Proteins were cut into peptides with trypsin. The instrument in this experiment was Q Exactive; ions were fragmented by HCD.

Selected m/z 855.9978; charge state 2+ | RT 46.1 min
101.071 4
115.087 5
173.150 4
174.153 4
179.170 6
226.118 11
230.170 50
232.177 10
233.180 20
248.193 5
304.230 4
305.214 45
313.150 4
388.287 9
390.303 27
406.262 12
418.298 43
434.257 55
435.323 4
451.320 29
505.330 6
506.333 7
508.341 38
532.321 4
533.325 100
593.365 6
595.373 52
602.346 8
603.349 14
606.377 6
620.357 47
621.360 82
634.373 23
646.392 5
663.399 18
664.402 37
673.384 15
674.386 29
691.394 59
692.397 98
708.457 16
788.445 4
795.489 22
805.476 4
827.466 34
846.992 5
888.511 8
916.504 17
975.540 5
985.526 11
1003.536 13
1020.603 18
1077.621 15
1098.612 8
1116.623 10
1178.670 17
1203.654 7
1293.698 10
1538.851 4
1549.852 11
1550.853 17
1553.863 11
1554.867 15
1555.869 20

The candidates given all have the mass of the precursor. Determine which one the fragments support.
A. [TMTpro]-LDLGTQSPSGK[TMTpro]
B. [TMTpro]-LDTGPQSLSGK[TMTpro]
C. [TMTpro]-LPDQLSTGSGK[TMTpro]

[TMTpro]-LDTGPQSLSGK[TMTpro], candidate B. Matched b and y ion counts: 9 for A, 18 for B and 7 for C.

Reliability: 99%
Fragment matches:
m/z 451.320: y1
m/z 508.341: y2
m/z 595.373: y3
m/z 708.457: y4
m/z 795.489: y5
m/z 1020.603: y7
m/z 1077.621: y8
m/z 1178.670: y9
m/z 1293.698: y10
m/z 418.298: b1
m/z 533.325: b2
m/z 634.373: b3
m/z 691.394: b4
m/z 788.445: b5
m/z 916.504: b6
m/z 1003.536: b7
m/z 1116.623: b8
m/z 1203.654: b9
m/z 673.384: b4-H2O
m/z 985.526: b7-H2O
m/z 1098.612: b8-H2O
m/z 390.303: a1
m/z 505.330: a2
m/z 606.377: a3
m/z 663.399: a4
m/z 888.511: a6
m/z 975.540: a7
m/z 846.992: precursor-H2O^2+
m/z 226.118: internal PQ
m/z 313.150: internal PQS
m/z 101.071: imm Q
m/z 305.214: intact tag